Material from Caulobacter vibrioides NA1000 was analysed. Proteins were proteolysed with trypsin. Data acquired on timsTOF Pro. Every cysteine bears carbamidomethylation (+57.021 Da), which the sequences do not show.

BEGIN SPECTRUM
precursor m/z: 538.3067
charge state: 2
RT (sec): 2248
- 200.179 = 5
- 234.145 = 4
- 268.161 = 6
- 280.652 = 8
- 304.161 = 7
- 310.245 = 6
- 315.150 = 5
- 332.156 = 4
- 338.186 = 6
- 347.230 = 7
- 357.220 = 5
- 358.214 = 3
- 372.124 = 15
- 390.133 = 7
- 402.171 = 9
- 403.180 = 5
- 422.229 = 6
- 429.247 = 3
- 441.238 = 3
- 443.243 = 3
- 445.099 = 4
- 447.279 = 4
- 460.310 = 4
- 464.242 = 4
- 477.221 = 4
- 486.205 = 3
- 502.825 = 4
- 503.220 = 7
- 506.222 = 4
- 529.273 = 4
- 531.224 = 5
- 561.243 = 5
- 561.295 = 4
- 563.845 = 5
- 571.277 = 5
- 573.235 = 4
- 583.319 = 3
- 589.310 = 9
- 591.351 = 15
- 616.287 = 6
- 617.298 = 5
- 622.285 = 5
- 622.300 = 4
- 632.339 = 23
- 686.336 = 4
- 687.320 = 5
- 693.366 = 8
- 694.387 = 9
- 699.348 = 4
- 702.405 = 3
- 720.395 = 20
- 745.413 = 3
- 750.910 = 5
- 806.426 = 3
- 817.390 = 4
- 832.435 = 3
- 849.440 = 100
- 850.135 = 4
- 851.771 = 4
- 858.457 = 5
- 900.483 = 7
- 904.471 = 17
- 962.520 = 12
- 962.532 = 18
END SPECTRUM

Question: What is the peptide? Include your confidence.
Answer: LIEEMLISK
Estimated confidence: high, 99%

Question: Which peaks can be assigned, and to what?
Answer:
- 234.145: y2
- 347.230: y3
- 460.310: y4
- 591.351: y5
- 720.395: y6
- 849.440: y7
- 962.520: y8
- 358.214: internal MLI
- 372.124: internal EEM-H2O
- 390.133: internal EEM
- 503.220: internal IEEM

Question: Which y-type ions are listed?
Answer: y2, y3, y4, y5, y6, y7 and y8.